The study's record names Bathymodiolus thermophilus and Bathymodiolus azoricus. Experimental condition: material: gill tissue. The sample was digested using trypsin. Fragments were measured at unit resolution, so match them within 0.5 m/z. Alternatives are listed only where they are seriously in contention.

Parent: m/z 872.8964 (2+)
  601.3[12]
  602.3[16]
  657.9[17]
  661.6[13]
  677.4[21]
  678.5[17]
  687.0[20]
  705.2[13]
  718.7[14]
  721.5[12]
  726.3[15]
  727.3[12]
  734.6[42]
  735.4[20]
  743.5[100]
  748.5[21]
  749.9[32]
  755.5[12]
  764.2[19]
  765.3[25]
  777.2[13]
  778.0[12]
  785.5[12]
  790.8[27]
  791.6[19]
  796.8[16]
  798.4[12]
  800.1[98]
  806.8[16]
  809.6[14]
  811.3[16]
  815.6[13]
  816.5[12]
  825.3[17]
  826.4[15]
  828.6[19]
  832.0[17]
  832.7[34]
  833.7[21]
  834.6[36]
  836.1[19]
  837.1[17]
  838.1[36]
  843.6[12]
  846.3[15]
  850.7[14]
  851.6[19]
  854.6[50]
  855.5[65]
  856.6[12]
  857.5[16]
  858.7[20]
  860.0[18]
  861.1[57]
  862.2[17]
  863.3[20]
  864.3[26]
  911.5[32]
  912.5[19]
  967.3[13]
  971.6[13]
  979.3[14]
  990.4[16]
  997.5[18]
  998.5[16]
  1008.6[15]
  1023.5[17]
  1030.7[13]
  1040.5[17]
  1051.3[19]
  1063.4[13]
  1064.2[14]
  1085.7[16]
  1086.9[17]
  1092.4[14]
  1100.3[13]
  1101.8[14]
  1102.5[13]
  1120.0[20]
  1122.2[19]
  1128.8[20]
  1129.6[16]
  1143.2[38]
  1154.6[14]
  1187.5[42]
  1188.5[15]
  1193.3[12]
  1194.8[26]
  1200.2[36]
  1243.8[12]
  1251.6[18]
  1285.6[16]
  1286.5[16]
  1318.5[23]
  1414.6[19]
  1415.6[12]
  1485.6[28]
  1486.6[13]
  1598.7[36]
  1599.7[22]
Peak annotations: 677.4 [y6] | 748.5 [y7 +A] | 911.5 [y8 +Y] | 1040.5 [y9 +E] | 1187.5 [y10 +F] | 1318.5 [y11 +M] | 705.2 [b6] | 834.6 [b7 +E] | 997.5 [b8 +Y] | 912.5 [y8 M+1] | 1188.5 [y10 M+1]
Proposed peptide: TPDLMFEYANTASER
Assignment confidence: fairly high, 90%
Competing matches: nothing close
PTMs: none
Calculated monoisotopic mass: 1743.7774 Da
Mass error: +0.5 ppm
Bond coverage: 6 of 14
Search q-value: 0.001
Stretches of unproven order: T1-L4, N10-R15